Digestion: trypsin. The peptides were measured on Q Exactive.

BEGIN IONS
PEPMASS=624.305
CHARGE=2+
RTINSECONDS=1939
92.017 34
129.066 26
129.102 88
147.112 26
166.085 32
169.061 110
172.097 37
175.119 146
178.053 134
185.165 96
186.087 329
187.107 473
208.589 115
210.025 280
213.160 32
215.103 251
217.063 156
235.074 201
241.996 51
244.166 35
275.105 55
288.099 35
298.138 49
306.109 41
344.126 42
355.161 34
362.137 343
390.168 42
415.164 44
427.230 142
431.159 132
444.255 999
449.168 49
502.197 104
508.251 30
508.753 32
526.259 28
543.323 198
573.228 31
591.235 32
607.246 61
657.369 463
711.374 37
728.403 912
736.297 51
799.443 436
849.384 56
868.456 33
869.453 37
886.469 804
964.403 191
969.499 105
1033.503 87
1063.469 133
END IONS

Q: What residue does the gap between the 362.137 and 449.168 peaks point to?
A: That is a gap of 87.031, so it matches serine (S) (residue mass 87.032).

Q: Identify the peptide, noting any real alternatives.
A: DVM[+15.9949]SAANVPTAR, probability 99%

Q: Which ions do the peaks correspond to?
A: 175.119 [y1] | 186.087 [AN internal] | 187.107 [a2] | 215.103 [b2] | 217.063 [M[+15.9949]S-H2O internal] | 235.074 [M[+15.9949]S internal] | 288.099 [M[+15.9949]SA-H2O internal] | 298.138 [b3-CH4SO] | 306.109 [M[+15.9949]SA internal] | 344.126 [b3-H2O] | 362.137 [b3] | 427.230 [y4-NH3] | 431.159 [b4-H2O] | 444.255 [y4] | 449.168 [b4] | 502.197 [b5-H2O] | 508.251 [y10-H2O²⁺] | 508.753 [y10-H2O²⁺ iso1] | 543.323 [y5] | 573.228 [b6-H2O] | 591.235 [b6] | 657.369 [y6] | 711.374 [y7-NH3] | 728.403 [y7] | 799.443 [y8] | 868.456 [y9-H2O] | 869.453 [y9-NH3] | 886.469 [y9] | 1033.503 [y10]

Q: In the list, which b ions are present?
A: b2, b3, b4 and b6.

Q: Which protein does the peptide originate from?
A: Phosphoribosylamine--glycine ligase (purD, A0A9R0P7T9), residues 108 to 119.